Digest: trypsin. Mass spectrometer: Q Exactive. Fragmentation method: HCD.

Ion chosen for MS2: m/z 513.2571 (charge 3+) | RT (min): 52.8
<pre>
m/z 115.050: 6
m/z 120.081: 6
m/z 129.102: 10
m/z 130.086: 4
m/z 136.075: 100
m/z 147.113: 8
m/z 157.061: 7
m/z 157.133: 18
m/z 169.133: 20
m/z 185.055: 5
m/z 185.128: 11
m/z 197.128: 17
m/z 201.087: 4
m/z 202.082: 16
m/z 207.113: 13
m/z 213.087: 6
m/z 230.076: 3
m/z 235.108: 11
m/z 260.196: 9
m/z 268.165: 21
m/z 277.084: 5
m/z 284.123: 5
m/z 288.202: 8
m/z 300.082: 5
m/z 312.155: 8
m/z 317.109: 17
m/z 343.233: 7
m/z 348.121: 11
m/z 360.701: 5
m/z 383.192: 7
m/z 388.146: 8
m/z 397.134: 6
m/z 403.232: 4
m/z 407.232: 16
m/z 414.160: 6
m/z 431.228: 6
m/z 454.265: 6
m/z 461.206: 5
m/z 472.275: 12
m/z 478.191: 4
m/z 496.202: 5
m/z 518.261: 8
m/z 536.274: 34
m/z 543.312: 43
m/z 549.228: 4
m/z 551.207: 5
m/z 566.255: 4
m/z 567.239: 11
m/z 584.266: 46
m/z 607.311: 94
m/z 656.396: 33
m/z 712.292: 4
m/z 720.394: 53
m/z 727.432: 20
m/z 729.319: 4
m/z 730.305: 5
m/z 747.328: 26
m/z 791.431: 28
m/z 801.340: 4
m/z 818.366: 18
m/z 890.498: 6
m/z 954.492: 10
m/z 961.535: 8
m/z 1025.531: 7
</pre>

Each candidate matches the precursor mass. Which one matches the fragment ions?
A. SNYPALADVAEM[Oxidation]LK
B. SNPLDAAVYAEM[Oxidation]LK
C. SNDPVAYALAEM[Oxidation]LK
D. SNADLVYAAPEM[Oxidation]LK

C (SNDPVAYALAEM[Oxidation]LK). Tally of matched b and y ions: 6 for A, 6 for B, 16 for C and 6 for D.

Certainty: firm
Annotation: 129.102 y1-H2O, 130.086 y1-NH3, 136.075 immonium Y, 147.113 y1, 157.133 AL-CO internal, 169.133 PV-CO internal, 185.055 b2-NH3, 185.128 AL internal, 197.128 PV internal, 201.087 AE internal, 202.082 b2, 207.113 AY-CO internal, 213.087 DP internal, 230.076 ND internal, 235.108 AY internal, 260.196 y2, 268.165 PVA internal, 277.084 EM[Oxidation] internal, 300.082 b3-NH3, 312.155 DPV internal, 317.109 b3, 343.233 y3-CH4SO, 348.121 AEM[Oxidation] internal, 360.701 y6^2, 383.192 DPVA internal, 397.134 b4-NH3, 407.232 y3, 414.160 b4, 431.228 PVAY internal, 461.206 LAEM[Oxidation] internal, 472.275 y4-CH4SO, 496.202 b5-NH3, 518.261 y4-H2O, 536.274 y4, 543.312 y5-CH4SO, 566.255 b6-H2O, 567.239 b6-NH3, 584.266 b6, 607.311 y5, 656.396 y6-CH4SO, 720.394 y6, 727.432 y7-CH4SO, 729.319 b7-H2O, 730.305 b7-NH3, 747.328 b7, 791.431 y7, 801.340 b8-NH3, 818.366 b8, 890.498 y8-CH4SO, 954.492 y8, 961.535 y9-CH4SO, 1025.531 y9